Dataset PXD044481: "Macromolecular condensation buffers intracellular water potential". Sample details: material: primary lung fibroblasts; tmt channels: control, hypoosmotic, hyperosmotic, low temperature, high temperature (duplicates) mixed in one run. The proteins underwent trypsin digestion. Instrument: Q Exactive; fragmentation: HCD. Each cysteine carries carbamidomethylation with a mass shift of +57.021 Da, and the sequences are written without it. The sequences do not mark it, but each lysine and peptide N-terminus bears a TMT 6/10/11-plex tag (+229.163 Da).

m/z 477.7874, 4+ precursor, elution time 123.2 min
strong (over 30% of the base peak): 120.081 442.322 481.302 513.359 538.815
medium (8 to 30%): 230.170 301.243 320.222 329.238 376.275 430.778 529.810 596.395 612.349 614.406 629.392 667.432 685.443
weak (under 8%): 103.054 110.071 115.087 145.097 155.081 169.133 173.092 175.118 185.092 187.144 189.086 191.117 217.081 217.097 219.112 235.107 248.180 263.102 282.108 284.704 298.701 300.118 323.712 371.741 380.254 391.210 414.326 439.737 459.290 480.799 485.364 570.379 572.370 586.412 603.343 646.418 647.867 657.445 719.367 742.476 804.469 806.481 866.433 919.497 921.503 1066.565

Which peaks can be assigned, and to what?
y1 +K (376.28), y4 +GGR (646.42), y4++ (323.71), y5++ +L (380.25), y6++ +T (430.78), y7++ +T (481.30), y8++ +D (538.82), y9++ +F (612.35), y10++ +A (647.87), b1 +V (329.24), b2 +L (442.32), b3 +A (513.36), b4 +T (614.41), b5 +A (685.44), y3-NH3 (572.37), y4-NH3 (629.39), y5-NH3 (742.48), y5-NH3++ (371.74), y8-H2O++ (529.81), y9-H2O++ (603.34), b4-H2O (596.40), b5-H2O (667.43), a1 (301.24), a2 (414.33), a3 (485.36), a4 (586.41), a5 (657.45), internal-AT-CO (145.10), internal-AT-H2O (155.08), internal-AT (173.09), internal-DT-CO (189.09), internal-AF-CO (191.12), internal-DT (217.08), internal-AF (219.11), internal-FD-CO (235.11), internal-FD (263.10), imm. F (120.08), cleaved tag (230.17)

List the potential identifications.
VLATAFDTTLGGRK
Assignment confidence: near certain

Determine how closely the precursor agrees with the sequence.
We calculate m/z 477.7884, so the error is -2.1 ppm.

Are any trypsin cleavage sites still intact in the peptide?
Missed cleavages: 1; C-terminal to R13.

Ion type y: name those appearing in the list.
y1, y4, y5, y6, y7, y8, y9 and y10.